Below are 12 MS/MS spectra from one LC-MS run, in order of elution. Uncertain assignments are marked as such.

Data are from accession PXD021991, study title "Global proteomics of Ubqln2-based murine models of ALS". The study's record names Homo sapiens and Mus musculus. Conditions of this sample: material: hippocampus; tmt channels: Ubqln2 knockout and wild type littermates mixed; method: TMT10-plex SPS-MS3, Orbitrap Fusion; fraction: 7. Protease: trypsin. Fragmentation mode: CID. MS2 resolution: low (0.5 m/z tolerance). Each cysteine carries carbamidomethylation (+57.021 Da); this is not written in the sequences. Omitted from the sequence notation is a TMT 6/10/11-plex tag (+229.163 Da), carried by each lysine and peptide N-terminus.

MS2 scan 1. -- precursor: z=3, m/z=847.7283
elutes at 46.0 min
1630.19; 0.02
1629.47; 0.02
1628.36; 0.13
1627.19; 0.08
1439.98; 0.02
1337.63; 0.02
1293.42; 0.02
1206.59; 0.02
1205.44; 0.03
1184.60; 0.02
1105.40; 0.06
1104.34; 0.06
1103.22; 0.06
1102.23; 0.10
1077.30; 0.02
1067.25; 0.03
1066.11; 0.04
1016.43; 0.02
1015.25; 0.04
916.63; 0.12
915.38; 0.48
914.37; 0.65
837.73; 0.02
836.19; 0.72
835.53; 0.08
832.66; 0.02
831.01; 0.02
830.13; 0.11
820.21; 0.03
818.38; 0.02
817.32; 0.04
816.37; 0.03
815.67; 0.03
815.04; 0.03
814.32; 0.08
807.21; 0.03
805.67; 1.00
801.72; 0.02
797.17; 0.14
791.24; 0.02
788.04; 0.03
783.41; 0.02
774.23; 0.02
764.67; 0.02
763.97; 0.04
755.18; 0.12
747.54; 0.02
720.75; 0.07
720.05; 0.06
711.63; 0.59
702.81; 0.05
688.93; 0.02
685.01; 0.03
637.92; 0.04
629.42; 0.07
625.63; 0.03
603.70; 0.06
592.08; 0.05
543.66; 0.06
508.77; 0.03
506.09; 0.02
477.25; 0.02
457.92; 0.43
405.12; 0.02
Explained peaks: y8^2+ = 457.92 | y4 = 477.25 | y5 = 592.08 | b12-18^2+ = 711.63 | b13-18^2+ or b13-17^2+ = 755.18 | b13^2+ = 763.97 | b14-18^2+ = 805.67 | y7 = 817.32 | y7 M+1 = 818.38 | y8 = 914.37 | y8 M+1 = 915.38 | y9 = 1015.25 | y9 M+1 = 1016.43 | y10 = 1102.23 | y10 M+1 = 1103.22 | b10 = 1205.44 | b10 M+1 = 1206.59
Candidates:
  NN[Deamidated]GSNNSSVTSFSTPPQDSSQR (likely)
  N[Deamidated]NGSNNSSVTSFSTPPQDSSQR (unlikely)
These differ only in where the modification sits.
Protein's organism: Mus musculus

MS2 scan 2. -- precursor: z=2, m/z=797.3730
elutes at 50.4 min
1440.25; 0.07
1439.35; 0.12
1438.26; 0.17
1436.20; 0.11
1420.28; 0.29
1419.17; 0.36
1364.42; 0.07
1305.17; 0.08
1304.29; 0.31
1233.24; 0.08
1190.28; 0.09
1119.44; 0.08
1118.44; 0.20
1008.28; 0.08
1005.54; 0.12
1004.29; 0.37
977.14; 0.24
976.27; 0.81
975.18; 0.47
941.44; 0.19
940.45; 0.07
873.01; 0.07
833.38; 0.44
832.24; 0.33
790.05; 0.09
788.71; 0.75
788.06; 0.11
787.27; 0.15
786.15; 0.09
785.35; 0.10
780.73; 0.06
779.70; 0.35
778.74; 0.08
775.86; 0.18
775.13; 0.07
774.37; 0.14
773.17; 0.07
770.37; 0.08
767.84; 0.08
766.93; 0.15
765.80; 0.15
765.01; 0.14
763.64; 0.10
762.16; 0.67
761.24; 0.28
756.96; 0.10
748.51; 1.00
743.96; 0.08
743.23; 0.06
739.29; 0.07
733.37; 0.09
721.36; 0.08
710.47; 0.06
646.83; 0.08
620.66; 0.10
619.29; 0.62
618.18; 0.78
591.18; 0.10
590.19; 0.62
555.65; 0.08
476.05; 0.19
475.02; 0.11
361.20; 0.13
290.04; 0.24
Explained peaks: y2 = 290.04 | b1 = 361.20 | b2 = 475.02 | b3 = 590.19 | b3 M+1 = 591.18 | y5 = 618.18 | b5 = 762.16 | y7 = 832.24 | b7 = 976.27 | b7 M+1 = 977.14 | y9 = 1004.29 | b9 = 1190.28 | y11 = 1233.24
Candidates:
  MNN[Deamidated]GDVDLTNDR (probable)
  MN[Deamidated]NGDVDLTNDR (unlikely)
These differ only in where the modification sits.
Precursor error: +0.7 ppm; Share of listed intensity explained: 33%; Backbone bonds with an ion: 7 of 11; Protein's organism: Mus musculus; Order not shown by the fragments: G4-D5, V6-D7, L8-T9, D11-R12

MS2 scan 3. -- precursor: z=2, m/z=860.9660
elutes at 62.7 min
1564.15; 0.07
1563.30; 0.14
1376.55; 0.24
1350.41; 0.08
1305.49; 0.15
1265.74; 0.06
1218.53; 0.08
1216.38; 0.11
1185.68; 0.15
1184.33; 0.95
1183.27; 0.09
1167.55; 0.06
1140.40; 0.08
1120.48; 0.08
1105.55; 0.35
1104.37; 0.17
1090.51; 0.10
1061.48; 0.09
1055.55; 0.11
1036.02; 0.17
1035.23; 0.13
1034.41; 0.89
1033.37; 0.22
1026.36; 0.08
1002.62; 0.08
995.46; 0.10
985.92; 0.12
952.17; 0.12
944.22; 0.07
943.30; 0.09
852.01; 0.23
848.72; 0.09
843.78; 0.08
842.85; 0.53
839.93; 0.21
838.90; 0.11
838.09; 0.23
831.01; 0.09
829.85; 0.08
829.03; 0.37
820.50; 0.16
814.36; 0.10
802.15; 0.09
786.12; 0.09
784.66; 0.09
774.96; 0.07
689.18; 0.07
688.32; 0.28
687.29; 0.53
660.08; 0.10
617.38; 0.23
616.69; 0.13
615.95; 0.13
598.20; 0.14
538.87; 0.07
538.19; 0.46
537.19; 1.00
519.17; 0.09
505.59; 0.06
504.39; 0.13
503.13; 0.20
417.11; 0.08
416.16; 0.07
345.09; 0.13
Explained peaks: b1 = 345.09 | b2 = 416.16 | b3 = 503.13 | y5-18 = 519.17 | y5 = 537.19 | y5 M+1 = 538.19 | b4-18 = 598.20 | b5 = 687.29 | b5 M+1 = 688.32 | precursor-18^2+ = 852.01 | y10 = 1034.41 | y10 M+1 = 1035.23 | b9 = 1055.55 | y11 = 1105.55 | b10-17 = 1167.55 | b10 = 1184.33 | y12 = 1218.53 | y13 = 1305.49 | y14 = 1376.55
Candidates:
  DASLAPAAQ[Deamidated]EPPAPR (probable)
Precursor error: +10.4 ppm; Share of listed intensity explained: 52%; Backbone bonds with an ion: 7 of 14; Protein's organism: Mus musculus; Order not shown by the fragments: P6-Q9, P11-R15

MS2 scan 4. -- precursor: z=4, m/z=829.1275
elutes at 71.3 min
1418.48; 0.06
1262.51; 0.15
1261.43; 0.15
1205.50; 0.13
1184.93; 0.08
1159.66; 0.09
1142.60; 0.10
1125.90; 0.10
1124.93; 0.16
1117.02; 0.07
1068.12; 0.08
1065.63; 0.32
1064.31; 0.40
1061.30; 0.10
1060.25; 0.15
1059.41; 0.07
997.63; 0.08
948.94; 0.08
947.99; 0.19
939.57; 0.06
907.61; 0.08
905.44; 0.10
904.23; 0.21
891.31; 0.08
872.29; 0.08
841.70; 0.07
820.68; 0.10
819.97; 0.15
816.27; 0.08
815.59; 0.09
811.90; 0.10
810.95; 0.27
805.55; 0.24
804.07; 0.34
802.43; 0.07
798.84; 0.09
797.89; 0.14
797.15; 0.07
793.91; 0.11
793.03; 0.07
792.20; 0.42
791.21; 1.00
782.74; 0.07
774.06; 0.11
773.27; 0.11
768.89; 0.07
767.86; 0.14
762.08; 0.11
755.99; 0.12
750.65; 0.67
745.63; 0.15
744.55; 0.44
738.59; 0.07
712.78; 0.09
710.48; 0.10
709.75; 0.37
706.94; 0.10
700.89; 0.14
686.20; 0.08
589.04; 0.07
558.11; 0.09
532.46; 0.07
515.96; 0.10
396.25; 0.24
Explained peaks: y7^2+ = 396.25 | y9^2+ = 532.46 | b3 = 558.11 | y10^2+ = 589.04 | b4 = 686.20 | b11^2+ = 709.75 | y7-18 = 773.27 | y7 = 791.21 | y7 M+1 = 792.20 | a6 = 802.43 | y14^2+ = 805.55 | y16^2+ = 891.31 | y8 = 904.23 | y17^2+ = 947.99 | y18^2+ = 997.63 | b18-18^2+ = 1059.41 | y9 = 1064.31 | b19^2+ = 1124.93 | y21^2+ = 1184.93 | b21^2+ = 1261.43 | b11 = 1418.48
Candidates:
  EAQQGSNSCQVNNGGCSQLCLPTSETTR via the M+1 peak (probable)
Share of listed intensity explained: 42%; Backbone bonds with an ion: 11 of 27; Protein's organism: Mus musculus; Order not shown by the fragments: E1-Q3, G5-N7, S8-Q10, N13-G14, G15-Q18, P22-R28

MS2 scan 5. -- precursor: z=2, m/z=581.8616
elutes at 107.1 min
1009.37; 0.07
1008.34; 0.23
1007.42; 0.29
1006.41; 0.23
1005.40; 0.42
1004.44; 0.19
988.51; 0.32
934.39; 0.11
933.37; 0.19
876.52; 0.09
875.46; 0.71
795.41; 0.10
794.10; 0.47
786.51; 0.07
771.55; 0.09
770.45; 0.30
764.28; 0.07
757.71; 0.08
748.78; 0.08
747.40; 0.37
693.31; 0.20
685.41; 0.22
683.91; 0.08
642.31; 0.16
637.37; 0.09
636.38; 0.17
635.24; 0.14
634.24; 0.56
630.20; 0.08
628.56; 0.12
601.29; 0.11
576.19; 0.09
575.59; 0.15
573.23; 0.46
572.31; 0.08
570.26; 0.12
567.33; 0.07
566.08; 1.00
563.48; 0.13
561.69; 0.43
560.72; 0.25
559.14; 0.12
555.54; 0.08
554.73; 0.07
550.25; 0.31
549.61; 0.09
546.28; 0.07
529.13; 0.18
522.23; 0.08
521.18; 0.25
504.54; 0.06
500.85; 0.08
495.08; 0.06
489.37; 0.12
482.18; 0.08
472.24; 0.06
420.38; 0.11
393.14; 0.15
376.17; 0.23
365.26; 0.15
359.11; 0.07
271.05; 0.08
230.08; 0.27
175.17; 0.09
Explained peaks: y1 = 175.17 | y2-17 = 271.05 | a1 = 365.26 | b1 = 393.14 | b2 = 521.18 | b2 M+1 = 522.23 | y4 = 529.13 | precursor-18^2+ = 573.23 | b3 = 634.24 | b3 M+1 = 635.24 | y5 = 642.31 | b4 = 747.40 | y6 = 770.45 | y6 M+1 = 771.55 | b5 = 875.46 | b5 M+1 = 876.52 | b6 = 988.51
Candidates:
  YQLLQLR (confident)
Precursor error: +1.2 ppm; Share of listed intensity explained: 35%; Backbone bonds with an ion: 6 of 6; Order not shown by the fragments: none

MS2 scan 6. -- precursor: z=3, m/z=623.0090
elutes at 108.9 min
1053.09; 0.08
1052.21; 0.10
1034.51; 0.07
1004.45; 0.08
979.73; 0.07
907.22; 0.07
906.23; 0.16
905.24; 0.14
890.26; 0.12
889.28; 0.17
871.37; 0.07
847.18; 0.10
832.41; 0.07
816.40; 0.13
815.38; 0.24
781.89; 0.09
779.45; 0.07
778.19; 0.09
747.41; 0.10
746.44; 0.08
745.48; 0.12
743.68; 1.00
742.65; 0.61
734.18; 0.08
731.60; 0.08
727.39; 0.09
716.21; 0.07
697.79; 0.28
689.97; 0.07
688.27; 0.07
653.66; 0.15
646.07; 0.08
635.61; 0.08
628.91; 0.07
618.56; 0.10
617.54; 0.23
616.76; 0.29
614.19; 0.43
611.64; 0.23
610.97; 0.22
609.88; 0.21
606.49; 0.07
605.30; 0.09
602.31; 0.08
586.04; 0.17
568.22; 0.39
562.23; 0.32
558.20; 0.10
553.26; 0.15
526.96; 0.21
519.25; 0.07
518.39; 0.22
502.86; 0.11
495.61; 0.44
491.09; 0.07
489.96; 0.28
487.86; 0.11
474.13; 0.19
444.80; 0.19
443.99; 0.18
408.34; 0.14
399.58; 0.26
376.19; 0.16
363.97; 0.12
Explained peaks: y4 = 474.13 | b8^2+ = 518.39 | y10^2+ = 526.96 | y11^2+ = 562.23 | b12-18^2+ = 688.27 | b5-17 or y7-18 = 727.39 | y7 = 745.48 | b6 = 815.38 | b6 M+1 = 816.40 | y8 = 832.41 | b15^2+ = 847.18 | y9-18 = 871.37 | y9 = 889.28 | y9 M+1 = 890.26 | y10 = 1052.21
Candidates:
  VTVNTAYGSN[Deamidated]GVSVLR (possible)

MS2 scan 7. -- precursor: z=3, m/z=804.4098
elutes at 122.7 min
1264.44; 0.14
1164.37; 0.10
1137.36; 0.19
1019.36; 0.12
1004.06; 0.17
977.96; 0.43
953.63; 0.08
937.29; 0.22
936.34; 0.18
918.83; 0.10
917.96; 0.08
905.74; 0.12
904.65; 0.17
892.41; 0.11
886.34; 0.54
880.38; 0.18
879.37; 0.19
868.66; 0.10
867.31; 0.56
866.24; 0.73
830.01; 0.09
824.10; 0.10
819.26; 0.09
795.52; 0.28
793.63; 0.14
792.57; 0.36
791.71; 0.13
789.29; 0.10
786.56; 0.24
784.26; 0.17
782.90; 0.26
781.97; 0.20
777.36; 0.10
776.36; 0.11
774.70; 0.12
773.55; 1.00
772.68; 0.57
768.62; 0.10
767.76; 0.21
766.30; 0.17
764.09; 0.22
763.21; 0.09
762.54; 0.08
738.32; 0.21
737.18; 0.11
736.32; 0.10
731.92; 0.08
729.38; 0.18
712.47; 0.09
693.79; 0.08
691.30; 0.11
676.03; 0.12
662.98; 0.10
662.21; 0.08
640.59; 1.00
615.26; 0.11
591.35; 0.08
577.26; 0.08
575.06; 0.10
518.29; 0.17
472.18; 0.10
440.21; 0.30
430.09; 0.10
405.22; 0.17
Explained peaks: y3 = 405.22 | b2 = 430.09 | y4 or y10^2+ = 518.29 | b4 = 640.59 | y6 = 662.21 | y13^2+ = 676.03 | b13^2+ = 766.30 | y15^2+ = 772.68 | b15-18^2+ or b6 = 866.24 | y8 = 879.37 | y17^2+ = 886.34 | y9 = 936.34 | y11 = 1164.37
Candidates:
  EAPIPEPPSVEVGGCSGLTER via the M+1 peak (confident)
Share of listed intensity explained: 32%; Backbone bonds with an ion: 9 of 20; Protein's organism: Mus musculus; Order not shown by the fragments: E1-A2, P3-I4, P5-E6, S9-V10, E11-V12, G14-C15, S16-L18, T19-R21

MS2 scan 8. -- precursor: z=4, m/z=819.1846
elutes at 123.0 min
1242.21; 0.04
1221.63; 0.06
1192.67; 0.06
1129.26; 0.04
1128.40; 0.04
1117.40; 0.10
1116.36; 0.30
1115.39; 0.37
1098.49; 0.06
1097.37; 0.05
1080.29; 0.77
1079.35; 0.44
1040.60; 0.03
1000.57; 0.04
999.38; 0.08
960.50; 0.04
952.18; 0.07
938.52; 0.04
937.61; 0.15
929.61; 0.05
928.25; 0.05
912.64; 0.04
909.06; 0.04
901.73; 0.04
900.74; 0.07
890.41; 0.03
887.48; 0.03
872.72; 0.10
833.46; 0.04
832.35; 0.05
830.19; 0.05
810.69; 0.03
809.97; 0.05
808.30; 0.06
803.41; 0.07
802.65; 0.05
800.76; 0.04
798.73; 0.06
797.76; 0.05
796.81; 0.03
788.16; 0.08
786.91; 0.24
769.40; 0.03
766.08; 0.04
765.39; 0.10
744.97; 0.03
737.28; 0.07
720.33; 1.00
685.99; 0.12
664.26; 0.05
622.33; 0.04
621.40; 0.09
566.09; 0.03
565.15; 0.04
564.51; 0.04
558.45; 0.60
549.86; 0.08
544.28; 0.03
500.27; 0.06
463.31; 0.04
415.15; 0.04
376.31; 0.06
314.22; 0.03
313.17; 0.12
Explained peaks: y1 = 376.31 | y2 = 463.31 | y9^2+ = 558.45 | b10^2+ = 621.40 | y4 = 664.26 | b11^2+ = 685.99 | y11^2+ = 765.39 | y6 = 832.35 | b14^2+ = 872.72 | y13^2+ = 887.48 | b7 = 928.25 | b8 = 999.38 | b8 M+1 = 1000.57 | b16^2+ = 1079.35 | y9 = 1115.39 | y9 M+1 = 1116.36 | b18^2+ = 1192.67
Candidates:
  ASNELALAELEEDEGKPEGPANSSK via the M+1 peak (confident)
Share of listed intensity explained: 37%; Backbone bonds with an ion: 12 of 24; Protein's organism: Mus musculus; Order not shown by the fragments: A1-L7, E9-L10, D13-E14, G15-K16, P17-E18, P20-A21, N22-S23

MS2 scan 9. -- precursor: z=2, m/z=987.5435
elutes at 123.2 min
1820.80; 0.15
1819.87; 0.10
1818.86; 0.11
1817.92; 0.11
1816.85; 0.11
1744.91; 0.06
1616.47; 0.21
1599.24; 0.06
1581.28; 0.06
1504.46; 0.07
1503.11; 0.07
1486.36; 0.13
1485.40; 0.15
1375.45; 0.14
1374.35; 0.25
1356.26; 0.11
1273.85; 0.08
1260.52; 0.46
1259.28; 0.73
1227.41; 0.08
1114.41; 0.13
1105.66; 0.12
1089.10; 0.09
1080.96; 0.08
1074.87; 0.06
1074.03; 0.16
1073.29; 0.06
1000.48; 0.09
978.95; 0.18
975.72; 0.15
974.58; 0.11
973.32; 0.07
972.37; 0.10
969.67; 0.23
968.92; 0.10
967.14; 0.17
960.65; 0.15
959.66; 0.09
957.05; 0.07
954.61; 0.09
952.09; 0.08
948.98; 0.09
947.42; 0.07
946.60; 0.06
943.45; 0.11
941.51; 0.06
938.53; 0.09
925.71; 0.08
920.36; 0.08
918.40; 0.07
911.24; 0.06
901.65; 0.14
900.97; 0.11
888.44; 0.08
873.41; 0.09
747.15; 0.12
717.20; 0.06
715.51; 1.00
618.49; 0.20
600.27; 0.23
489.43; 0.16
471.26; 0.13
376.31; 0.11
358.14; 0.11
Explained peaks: b1 = 358.14 | y1 = 376.31 | b2 = 471.26 | y2 = 489.43 | b3 = 600.27 | y3 = 618.49 | b4 = 715.51 | y4 = 747.15 | a6 = 873.41 | y6 = 974.58 | b7 = 1000.48 | b8 = 1114.41 | b9 = 1227.41 | y9 = 1259.28
Candidates:
  QLEN[Deamidated]GEVNIEELK (confident)
Precursor error: +0.1 ppm; Share of listed intensity explained: 37%; Backbone bonds with an ion: 10 of 12; Protein's organism: Mus musculus; Order not shown by the fragments: G5-V7

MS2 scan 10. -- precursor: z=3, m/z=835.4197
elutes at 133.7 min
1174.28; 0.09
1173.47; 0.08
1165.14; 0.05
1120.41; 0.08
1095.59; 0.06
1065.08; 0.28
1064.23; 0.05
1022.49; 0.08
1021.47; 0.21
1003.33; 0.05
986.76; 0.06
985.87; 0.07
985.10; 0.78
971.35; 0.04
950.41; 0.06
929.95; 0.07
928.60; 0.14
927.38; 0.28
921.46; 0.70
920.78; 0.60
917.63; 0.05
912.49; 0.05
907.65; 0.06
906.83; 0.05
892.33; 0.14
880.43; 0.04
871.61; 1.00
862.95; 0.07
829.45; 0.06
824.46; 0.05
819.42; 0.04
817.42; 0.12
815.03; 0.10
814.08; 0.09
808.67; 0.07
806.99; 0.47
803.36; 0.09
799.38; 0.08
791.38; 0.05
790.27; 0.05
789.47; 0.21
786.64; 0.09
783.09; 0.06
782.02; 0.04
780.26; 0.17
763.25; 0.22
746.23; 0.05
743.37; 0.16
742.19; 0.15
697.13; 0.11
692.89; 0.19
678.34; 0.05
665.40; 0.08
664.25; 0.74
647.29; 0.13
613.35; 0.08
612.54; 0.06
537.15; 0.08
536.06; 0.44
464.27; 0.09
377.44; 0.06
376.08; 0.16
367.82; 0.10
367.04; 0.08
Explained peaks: y1 = 376.08 | b6^2+ = 464.27 | y2 = 536.06 | y3-17 = 647.29 | y3 = 664.25 | y3 M+1 = 665.40 | b10^2+ = 692.89 | b11^2+ = 742.19 | y4-17 = 746.23 | y4 = 763.25 | b5 = 780.26 | y11^2+ = 789.47 | b12^2+ = 806.99 | b13^2+ = 871.61 | y5 = 892.33 | b14^2+ = 920.78 | b6 = 927.38 | b15^2+ = 985.10 | y6-18 = 1003.33 | y6 = 1021.47 | y6 M+1 = 1022.49 | b16^2+ = 1065.08 | b8 = 1095.59 | y7 = 1120.41
Candidates:
  GHIGWFPAECVEEVQCK (confident)
Precursor error: -0.8 ppm; Share of listed intensity explained: 66%; Backbone bonds with an ion: 10 of 16; Order not shown by the fragments: G1-W5, P7-A8, E9-C10

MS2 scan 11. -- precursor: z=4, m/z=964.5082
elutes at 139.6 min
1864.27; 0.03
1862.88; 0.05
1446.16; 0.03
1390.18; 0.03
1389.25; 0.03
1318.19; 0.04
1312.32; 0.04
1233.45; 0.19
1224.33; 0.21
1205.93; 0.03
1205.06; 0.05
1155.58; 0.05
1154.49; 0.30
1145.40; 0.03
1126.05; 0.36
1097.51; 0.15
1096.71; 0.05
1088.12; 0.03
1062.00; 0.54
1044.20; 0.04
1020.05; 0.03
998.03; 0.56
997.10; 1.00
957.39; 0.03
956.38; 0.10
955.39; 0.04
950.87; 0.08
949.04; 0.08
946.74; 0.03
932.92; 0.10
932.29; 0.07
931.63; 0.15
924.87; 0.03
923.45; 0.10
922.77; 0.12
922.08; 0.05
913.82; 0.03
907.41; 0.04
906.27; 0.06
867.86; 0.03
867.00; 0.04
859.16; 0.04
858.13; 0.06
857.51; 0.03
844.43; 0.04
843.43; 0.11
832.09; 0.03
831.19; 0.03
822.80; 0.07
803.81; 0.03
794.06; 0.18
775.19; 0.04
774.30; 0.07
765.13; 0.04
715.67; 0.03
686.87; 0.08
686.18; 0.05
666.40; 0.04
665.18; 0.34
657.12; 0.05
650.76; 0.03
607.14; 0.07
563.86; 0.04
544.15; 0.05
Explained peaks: b3 = 544.15 | y21^3+ = 665.18 | b5 = 843.43 | b5 M+1 = 844.43 | b17^2+ = 931.63 | b6 = 956.38 | b6 M+1 = 957.39 | y21^2+ = 997.10 | y22^2+ = 1062.00 | y23^2+ = 1097.51 | y24^2+ = 1126.05 | y25^2+ = 1154.49 | y27-18^2+ = 1224.33 | y27^2+ = 1233.45 | y29^2+ = 1312.32
Candidates:
  QDALWISTSSAGTGGAEPPALSPAPASPARPVSPAPGR via the M+1 peak (probable)
Share of listed intensity explained: 55%; Backbone bonds with an ion: 10 of 37; Order not shown by the fragments: Q1-A3, L4-W5, S7-S9, S10-A11, G12-T13, P18-R38

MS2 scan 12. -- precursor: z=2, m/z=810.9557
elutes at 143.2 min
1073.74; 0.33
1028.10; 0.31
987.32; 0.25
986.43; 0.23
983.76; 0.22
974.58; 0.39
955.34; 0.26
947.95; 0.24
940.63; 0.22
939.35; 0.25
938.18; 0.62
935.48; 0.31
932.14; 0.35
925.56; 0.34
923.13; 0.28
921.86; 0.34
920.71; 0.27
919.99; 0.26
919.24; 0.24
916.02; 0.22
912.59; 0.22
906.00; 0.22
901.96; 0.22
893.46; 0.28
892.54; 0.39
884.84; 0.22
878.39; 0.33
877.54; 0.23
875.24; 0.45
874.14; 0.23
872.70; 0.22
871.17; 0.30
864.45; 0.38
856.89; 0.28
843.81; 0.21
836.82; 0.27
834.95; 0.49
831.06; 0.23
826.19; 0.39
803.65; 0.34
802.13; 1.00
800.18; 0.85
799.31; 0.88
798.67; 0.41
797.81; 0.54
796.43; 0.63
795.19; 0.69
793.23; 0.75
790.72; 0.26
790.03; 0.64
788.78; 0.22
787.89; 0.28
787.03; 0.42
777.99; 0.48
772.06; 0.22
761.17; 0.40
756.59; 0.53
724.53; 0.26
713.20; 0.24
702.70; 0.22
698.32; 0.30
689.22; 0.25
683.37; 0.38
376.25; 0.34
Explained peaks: y1 = 376.25 | y4 = 683.37 | y5 = 796.43 | precursor-18^2+ = 802.13 | y6 = 925.56
Candidates:
  ATFFEIYSGK (possible)